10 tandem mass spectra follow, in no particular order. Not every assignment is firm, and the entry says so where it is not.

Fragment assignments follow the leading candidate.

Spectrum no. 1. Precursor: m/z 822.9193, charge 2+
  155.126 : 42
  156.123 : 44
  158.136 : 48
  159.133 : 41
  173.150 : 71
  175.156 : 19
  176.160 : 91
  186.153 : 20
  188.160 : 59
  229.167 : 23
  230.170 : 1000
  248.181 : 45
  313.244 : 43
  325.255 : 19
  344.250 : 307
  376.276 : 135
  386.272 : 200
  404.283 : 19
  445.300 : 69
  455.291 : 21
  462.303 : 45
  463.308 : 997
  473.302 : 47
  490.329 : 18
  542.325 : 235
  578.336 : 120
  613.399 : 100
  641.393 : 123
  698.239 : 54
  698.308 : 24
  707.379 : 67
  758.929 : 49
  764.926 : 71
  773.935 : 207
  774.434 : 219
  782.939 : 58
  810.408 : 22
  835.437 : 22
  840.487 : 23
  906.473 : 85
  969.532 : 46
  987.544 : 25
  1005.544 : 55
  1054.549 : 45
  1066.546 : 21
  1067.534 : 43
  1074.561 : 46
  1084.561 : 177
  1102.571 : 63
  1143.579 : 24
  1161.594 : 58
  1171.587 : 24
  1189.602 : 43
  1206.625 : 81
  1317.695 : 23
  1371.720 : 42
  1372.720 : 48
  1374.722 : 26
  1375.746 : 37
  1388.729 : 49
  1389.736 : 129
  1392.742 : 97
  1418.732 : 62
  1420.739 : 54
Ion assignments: y1 +K[TMT6plex] = 376.28, y2 +S = 463.31, y3 +D = 578.34, y4 +E = 707.38, y5 +Q = 835.44, y6 +A = 906.47, y7 +V = 1005.54, b1 +[TMT6plex]-R = 386.27, b2 +S = 473.30, b5 +S[Phospho]VA = 810.41, y2-H2O = 445.30, y8-H3PO4 = 1074.56, y9-H3PO4 = 1161.59, b2-H2O = 455.29, b3-H3PO4 = 542.33, b4-H3PO4 = 641.39, b6-H3PO4 = 840.49, b7-H3PO4 = 969.53, b8-H3PO4 = 1084.56, b9-H3PO4 = 1171.59, prec-H3PO4++ = 773.94, intact tag = 230.17, prec-H3PO4++ M+1 = 774.43
Sequences that fit:
  [TMT6plex]-RSS[Phospho]VAQEDSK[TMT6plex] | 95%

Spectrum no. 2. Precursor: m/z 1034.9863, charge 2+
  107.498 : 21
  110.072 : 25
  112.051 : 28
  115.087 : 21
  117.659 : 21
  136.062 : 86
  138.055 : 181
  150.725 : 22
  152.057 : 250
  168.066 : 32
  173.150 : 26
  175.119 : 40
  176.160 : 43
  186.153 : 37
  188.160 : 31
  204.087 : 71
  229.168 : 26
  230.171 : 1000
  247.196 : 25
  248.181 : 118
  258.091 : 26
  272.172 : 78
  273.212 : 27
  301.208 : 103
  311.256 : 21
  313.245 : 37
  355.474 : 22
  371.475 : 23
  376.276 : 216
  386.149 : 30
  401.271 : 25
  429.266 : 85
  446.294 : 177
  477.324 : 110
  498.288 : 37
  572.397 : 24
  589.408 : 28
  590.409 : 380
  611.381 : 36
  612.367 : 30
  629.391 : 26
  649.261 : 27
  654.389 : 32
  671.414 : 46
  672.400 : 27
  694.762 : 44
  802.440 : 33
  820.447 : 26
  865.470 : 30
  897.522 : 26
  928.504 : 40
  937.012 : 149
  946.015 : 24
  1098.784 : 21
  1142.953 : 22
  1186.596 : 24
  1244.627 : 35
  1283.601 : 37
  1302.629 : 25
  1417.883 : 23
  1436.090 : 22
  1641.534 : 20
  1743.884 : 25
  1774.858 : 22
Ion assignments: y1 +K[TMT6plex] = 376.28, y2 +T = 477.32, y3 +I = 590.41, y5 +C[Carbamidomethyl]D = 865.47, b1 +[TMT6plex]-A = 301.21, b2 +Q = 429.27, y3-H2O = 572.40, b3-H3PO4 = 498.29, b4-H3PO4 = 654.39, a1 = 273.21, a2 = 401.27, intact tag = 230.17
Sequences that fit:
  [TMT6plex]-AQS[Phospho]RS[Phospho]REC[Carbamidomethyl]DITK[TMT6plex] | 99%

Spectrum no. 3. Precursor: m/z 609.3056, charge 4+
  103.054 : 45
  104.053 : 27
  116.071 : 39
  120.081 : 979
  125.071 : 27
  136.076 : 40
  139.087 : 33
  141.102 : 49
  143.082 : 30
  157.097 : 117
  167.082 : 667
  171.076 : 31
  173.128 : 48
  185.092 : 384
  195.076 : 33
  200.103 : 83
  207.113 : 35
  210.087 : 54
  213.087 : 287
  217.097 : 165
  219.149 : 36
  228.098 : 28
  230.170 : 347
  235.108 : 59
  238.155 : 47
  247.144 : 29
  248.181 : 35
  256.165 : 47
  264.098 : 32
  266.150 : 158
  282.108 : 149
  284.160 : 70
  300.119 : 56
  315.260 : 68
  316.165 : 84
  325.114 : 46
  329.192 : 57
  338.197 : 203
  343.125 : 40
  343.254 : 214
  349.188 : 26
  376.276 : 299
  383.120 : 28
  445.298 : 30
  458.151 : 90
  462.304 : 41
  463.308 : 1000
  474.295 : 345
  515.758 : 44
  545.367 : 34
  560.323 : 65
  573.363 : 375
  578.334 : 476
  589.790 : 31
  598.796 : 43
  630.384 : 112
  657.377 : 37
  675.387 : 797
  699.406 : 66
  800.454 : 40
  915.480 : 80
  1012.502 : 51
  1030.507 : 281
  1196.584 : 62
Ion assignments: no ion series assigned
Sequences that fit: unassigned

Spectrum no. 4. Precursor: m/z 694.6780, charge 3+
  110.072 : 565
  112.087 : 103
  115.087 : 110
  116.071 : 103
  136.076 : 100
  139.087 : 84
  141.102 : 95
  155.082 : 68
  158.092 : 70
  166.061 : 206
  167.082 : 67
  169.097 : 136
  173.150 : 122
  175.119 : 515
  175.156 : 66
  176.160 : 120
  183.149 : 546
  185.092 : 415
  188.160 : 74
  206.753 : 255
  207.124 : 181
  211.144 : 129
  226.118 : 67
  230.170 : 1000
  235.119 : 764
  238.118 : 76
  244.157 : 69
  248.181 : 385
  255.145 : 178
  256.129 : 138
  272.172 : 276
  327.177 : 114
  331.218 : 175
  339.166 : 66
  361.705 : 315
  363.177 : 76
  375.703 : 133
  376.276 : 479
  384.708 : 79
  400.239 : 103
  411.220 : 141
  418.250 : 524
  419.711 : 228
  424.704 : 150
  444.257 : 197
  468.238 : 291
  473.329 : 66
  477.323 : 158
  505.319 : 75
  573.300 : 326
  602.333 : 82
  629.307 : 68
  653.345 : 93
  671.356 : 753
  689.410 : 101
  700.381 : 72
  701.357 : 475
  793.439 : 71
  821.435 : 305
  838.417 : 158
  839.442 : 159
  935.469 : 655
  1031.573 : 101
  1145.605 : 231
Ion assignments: y1 +R = 175.12, y2 +P = 272.17, y4 +AT = 444.26, y5 +E = 573.30, y6 +Q = 701.36, y7 +H = 838.42, y7++ = 419.71, y8 +P = 935.47, y8++ = 468.24, y10 +PL = 1145.61, b1 +[TMT6plex]-T = 331.22, b2 +S = 418.25, b4 +PS = 602.33, y1-NH3 = 158.09, y2-NH3 = 255.15, b2-H2O = 400.24, b5-H3PO4 = 671.36, b7-H3PO4 = 839.44, internal-PA-CO = 141.10, internal-SP-H2O = 167.08, internal-PA = 169.10, internal-PL-CO = 183.15, internal-SP = 185.09, internal-PH-CO = 207.12, internal-PL = 211.14, internal-PH = 235.12, internal-PHQ = 363.18, imm(H) = 110.07, imm(R-NH3) = 112.09, intact tag = 230.17
Sequences that fit:
  [TMT6plex]-TSPSS[Phospho]PAPLPHQEATPR | 95%

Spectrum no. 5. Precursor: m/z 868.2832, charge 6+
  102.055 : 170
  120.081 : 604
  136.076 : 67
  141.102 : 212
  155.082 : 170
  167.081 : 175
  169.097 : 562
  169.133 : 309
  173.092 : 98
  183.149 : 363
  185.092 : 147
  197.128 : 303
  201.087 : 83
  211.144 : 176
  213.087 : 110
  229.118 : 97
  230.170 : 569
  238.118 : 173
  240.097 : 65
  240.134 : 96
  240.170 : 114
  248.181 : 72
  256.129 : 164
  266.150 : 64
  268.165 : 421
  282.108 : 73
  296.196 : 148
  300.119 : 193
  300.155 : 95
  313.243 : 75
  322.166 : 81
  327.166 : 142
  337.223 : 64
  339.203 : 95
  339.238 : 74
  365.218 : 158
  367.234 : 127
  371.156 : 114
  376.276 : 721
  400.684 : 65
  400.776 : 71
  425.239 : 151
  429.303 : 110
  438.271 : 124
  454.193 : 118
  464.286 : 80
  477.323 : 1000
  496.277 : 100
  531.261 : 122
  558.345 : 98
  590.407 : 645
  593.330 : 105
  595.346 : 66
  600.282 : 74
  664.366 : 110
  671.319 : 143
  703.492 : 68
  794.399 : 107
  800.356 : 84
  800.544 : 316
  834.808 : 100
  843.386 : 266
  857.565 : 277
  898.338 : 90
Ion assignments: no ion series assigned
Sequences that fit: no confident match

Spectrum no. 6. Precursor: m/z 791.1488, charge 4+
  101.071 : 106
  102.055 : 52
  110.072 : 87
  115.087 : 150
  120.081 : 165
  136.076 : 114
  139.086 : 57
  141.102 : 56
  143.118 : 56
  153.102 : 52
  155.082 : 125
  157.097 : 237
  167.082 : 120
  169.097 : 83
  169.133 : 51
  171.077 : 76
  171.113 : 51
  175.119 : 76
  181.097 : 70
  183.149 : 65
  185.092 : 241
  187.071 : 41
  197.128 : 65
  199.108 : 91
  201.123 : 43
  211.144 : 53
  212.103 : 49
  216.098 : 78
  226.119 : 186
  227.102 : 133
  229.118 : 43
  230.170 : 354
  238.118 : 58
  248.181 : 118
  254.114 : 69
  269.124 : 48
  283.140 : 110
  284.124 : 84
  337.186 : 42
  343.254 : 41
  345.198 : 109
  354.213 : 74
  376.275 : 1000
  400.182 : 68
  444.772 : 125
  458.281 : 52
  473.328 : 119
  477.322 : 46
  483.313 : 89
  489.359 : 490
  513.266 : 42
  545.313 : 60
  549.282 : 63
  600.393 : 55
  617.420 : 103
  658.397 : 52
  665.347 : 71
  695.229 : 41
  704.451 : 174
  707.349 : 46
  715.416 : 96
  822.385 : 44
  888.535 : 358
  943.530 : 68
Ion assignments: no ion series assigned
Sequences that fit: no confident match

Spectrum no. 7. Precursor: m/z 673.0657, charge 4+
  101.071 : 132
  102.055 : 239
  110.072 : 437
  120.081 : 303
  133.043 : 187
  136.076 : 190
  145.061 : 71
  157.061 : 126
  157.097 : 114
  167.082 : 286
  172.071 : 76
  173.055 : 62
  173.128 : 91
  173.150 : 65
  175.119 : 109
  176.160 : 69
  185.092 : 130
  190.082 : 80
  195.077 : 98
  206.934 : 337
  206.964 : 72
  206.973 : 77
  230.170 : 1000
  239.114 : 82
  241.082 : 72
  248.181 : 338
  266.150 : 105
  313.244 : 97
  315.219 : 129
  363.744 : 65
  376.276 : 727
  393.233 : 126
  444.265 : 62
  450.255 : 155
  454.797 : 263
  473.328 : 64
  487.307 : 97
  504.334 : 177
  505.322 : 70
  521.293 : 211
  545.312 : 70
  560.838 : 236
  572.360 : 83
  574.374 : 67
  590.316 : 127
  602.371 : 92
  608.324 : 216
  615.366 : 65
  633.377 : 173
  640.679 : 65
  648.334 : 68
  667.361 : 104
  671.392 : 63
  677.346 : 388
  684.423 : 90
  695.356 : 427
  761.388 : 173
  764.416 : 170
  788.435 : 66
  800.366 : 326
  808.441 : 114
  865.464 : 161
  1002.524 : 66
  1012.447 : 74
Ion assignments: no ion series assigned
Sequences that fit: unidentified

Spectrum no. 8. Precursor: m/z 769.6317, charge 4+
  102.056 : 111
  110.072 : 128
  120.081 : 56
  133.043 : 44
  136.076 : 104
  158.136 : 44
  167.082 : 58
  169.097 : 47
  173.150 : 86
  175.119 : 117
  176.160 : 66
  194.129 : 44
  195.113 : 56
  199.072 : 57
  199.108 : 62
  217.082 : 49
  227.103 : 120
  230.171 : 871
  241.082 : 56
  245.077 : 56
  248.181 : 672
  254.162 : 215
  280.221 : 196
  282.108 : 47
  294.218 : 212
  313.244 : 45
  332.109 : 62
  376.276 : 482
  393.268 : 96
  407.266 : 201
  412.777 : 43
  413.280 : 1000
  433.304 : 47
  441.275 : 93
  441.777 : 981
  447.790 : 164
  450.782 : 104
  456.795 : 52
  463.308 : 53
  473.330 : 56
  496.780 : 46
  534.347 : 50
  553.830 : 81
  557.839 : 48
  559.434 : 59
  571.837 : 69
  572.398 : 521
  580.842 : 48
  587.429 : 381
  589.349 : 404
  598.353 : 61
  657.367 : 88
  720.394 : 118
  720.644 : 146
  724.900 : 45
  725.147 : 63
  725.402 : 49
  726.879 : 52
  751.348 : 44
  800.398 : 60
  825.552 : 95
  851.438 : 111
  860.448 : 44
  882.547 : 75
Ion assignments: no ion series assigned
Sequences that fit: unknown

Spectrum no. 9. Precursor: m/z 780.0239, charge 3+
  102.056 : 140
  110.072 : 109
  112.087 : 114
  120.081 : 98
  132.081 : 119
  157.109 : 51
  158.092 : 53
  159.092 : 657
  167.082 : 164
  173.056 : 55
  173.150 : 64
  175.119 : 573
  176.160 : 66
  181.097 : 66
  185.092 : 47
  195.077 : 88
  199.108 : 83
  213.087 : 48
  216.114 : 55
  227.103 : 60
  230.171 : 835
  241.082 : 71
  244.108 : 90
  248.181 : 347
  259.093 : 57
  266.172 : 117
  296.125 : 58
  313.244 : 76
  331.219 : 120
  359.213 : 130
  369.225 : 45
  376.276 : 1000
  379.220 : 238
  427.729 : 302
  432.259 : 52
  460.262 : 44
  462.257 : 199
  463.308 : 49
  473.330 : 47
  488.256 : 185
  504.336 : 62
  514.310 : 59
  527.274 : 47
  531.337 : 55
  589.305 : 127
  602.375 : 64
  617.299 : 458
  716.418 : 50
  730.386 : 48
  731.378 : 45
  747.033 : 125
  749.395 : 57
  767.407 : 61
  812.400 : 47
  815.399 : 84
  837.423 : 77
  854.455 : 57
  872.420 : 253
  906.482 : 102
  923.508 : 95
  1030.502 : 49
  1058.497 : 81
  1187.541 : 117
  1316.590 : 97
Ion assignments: no ion series assigned
Sequences that fit: no reliable match

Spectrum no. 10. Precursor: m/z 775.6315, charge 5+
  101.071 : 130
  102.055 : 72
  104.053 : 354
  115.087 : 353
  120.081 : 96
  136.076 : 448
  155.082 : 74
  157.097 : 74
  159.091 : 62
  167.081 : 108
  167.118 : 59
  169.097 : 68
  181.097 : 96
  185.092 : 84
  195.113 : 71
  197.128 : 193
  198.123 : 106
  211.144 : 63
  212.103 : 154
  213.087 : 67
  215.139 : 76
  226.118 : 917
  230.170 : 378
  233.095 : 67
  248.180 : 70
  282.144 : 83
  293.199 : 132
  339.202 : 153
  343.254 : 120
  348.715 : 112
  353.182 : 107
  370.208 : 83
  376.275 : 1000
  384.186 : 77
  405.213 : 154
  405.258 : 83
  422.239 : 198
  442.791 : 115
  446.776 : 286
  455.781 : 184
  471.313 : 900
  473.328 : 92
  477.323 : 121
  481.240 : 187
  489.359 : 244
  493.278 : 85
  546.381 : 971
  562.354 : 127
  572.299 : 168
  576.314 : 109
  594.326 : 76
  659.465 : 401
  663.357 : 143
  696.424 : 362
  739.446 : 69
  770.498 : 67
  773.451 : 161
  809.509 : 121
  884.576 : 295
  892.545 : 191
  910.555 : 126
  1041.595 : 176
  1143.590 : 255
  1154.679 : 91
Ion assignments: no ion series assigned
Sequences that fit: unknown

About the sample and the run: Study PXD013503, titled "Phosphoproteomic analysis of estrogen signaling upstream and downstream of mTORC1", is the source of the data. The sample comes from Homo sapiens. The study examines how estrogen signaling in breast cancer cells acts upstream and downstream of mTORC1 by comparing phosphoproteomes of cells treated with estrogen alone or with estrogen plus the mTOR inhibitor rapamycin. The samples were TMT-labelled and pooled, and each run holds all conditions mixed. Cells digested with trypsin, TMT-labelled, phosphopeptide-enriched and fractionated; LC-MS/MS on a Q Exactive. MS instrument: Q Exactive.